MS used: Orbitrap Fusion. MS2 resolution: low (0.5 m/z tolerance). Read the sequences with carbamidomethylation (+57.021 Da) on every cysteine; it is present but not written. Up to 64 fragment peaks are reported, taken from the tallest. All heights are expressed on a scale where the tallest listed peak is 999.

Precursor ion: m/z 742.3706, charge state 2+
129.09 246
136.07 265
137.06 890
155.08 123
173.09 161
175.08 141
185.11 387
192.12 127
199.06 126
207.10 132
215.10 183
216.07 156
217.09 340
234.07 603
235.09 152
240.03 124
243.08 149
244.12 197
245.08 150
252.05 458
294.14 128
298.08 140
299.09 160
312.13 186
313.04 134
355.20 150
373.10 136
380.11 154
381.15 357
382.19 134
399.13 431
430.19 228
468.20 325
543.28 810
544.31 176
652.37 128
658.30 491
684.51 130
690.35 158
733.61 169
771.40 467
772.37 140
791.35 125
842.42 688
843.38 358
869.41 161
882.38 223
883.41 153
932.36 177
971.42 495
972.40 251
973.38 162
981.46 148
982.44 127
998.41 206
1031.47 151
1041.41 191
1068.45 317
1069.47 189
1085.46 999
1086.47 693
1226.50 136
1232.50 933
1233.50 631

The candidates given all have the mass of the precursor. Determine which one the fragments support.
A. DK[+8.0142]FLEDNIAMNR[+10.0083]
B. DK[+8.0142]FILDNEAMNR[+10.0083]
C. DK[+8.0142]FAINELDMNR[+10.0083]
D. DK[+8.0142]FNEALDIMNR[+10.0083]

Selected: D, DK[+8.0142]FNEALDIMNR[+10.0083].

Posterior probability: 0.99
Interpreted peaks: 1085.46 y9 | 1232.50 y10 | 543.28 y4 | 1086.47 y9 isotope | 842.42 y7 | 1233.50 y10 isotope | 234.07 b2-H2O | 971.42 y8 | 658.30 y5 | 771.40 y6 | 252.05 b2 | 399.13 b3 | 185.11 y1 | 843.38 y7 isotope | 381.15 b3-H2O | 972.40 y8 isotope | 430.19 y3 | 544.31 y4 isotope | 733.61 precursor-H2O^2+ | 299.09 y2 | 772.37 y6 isotope